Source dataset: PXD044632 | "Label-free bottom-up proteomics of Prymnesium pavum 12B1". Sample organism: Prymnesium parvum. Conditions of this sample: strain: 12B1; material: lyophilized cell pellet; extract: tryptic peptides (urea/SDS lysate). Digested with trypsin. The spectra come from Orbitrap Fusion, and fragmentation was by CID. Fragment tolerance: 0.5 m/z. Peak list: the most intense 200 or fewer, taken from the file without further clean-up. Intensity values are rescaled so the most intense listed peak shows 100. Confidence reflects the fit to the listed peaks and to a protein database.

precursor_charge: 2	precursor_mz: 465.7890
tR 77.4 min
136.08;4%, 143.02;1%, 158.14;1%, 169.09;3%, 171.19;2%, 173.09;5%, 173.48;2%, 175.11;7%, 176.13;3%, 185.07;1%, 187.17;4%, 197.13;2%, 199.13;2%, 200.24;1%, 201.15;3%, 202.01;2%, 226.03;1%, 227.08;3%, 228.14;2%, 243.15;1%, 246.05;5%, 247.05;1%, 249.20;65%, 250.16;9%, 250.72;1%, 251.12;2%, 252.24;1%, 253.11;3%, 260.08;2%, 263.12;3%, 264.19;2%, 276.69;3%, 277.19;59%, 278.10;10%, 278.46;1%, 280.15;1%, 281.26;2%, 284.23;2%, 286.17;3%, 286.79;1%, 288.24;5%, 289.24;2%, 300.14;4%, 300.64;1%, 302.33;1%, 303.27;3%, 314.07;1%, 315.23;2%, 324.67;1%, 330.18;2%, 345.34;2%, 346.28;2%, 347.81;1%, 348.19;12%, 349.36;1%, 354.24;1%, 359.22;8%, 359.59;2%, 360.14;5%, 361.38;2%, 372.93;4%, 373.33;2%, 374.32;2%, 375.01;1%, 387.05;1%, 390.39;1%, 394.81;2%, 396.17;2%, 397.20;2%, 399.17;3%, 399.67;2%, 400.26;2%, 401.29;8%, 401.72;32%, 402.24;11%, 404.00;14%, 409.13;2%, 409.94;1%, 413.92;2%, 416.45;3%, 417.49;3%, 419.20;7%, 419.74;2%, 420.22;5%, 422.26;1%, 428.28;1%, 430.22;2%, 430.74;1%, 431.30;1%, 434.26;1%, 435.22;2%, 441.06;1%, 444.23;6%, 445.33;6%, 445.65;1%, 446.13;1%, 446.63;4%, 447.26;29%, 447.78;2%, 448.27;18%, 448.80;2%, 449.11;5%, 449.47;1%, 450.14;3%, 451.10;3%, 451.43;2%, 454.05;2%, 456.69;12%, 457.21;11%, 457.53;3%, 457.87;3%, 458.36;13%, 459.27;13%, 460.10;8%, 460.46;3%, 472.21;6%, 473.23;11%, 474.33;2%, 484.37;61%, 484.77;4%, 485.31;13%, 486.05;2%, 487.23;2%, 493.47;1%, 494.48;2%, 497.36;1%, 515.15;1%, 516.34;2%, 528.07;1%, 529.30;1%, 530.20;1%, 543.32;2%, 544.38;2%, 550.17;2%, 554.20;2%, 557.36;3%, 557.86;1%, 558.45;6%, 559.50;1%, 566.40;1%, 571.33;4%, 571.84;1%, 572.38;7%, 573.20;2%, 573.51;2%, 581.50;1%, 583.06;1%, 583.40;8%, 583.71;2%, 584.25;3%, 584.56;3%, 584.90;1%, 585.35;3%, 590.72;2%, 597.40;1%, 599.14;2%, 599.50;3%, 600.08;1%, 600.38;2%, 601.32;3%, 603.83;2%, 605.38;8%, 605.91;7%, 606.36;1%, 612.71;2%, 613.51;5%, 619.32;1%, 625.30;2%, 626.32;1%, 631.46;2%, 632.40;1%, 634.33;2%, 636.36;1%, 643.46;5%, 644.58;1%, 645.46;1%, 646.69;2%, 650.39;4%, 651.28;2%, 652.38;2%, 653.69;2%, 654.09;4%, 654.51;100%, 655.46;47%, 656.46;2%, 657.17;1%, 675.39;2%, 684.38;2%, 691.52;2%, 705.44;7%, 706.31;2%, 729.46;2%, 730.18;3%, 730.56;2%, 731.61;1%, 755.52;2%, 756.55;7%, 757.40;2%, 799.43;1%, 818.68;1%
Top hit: YIAVPVLR (0.99)
Modified residues: none
Molecular formula: C45H75N11O10
Monoisotopic mass: 929.5698 Da
Precursor error: -6.9 ppm
Protein match: Glycosyltransferase subfamily 4-like N-terminal domain-containing protein (AB1Y20_021384, A0AB34JIJ2)
Protein's organism: Prymnesium parvum
Explained peaks: 175.11: y1, 288.24: y2, 484.37: y4, 583.40: y5, 654.51: y6, 277.19: b2, 348.19: b3, 447.26: b4, 544.38: b5, 643.46: b6, 756.55: b7, 249.20: a2, 456.69: p-18^2, 644.58: b6 M+1, 655.46: y6 M+1, 757.40: b7 M+1